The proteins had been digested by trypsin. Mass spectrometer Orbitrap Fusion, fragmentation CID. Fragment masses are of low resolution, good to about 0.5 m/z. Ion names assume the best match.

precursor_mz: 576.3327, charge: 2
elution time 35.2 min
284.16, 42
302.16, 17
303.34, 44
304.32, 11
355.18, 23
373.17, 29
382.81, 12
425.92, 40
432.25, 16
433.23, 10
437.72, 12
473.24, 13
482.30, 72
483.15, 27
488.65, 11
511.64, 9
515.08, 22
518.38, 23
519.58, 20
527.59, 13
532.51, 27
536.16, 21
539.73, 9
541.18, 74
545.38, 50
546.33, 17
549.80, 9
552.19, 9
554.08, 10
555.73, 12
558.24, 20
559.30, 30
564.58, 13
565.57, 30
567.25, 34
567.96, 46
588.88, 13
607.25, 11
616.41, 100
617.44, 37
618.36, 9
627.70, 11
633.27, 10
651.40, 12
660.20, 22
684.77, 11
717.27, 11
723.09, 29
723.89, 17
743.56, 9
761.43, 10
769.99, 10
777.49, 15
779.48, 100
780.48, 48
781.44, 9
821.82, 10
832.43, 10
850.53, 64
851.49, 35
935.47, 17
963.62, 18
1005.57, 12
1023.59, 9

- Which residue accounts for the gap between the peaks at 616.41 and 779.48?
  Observed difference: 163.07. Matching residue: tyrosine (Y). Residue mass: 163.06.

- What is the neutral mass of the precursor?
  Multiplying (m/z − 1.00728) by 2 gives a neutral mass of 1150.651 Da.

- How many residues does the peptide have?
  Residues: 10.

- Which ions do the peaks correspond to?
  b(3)-H2O 284.16 | b(3) 302.16 | y(2) 303.34 | b(4)-H2O 355.18 | b(4) 373.17 | y(7)++ 425.92 | y(3) 432.25 | y(8)++ 482.30 | b(5)-H2O 518.38 | y(4) 545.38 | y(4) 13C 546.33 | parent-H2O++ 567.25 | b(6) 607.25 | y(5) 616.41 | y(5) 13C 617.44 | y(6)-H2O 761.43 | y(6) 779.48 | y(6) 13C 780.48 | y(7) 850.53 | y(7) 13C 851.49 | y(8) 963.62 | b(9) 1005.57

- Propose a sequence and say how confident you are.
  {"STLAYALERK": "99%"}

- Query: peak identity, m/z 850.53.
  m/z 850.53 is y(7): the last 7 residues (AYALERK), charge 1+.